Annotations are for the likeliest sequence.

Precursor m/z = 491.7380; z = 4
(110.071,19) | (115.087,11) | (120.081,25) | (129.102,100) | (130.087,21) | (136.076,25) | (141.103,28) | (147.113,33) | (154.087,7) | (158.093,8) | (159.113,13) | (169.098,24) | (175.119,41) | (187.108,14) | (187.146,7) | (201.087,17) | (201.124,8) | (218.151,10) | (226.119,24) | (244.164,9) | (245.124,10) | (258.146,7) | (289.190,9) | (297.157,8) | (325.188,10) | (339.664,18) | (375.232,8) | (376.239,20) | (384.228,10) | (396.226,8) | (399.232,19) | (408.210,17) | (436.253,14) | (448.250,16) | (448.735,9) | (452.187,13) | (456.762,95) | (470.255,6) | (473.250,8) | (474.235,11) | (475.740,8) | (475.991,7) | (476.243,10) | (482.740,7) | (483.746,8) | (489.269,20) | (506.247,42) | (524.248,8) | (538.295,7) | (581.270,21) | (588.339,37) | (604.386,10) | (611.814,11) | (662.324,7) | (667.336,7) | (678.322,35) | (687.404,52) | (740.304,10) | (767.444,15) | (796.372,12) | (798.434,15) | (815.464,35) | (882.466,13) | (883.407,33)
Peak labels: {"175.119": "y(1) +R", "524.248": "y(4) +SFD", "581.270": "y(5) +G", "678.322": "y(6) +P", "339.664": "y(6)^2", "399.232": "b(3) +REL", "448.735": "b(7)^2", "506.247": "b(8)^2 +D", "158.093": "y(1)-NH3", "475.740": "p-CH4SO^4", "120.081": "imm F", "475.991": "p-CH4SO^4 iso1", "476.243": "p-CH4SO^4 iso2"}
Proposed sequence: RELRPEDDM(+15.99)KPGSFDR [highly likely, 90%]
PTMs: oxidation on M9
Elemental formula: C81H130N26O29S
Monoisotopic mass: 1962.9218 Da
Precursor mass error: +0.6 ppm
Cleavages seen: 7 of 15
Organism: Homo sapiens
Measured neutral mass: 1962.923 Da

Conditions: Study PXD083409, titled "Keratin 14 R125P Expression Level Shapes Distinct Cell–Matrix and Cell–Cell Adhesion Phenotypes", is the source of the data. Taxonomy: Homo sapiens. Recorded for this sample: material: integrin adhesion complexes from keratinocytes; time: 72 h culture; extract: DTBP-crosslinked integrin adhesion complex isolation, in-gel trypsin digestion. Peptides were produced with trypsin as the protease. The mass spectrometer was Q Exactive HF.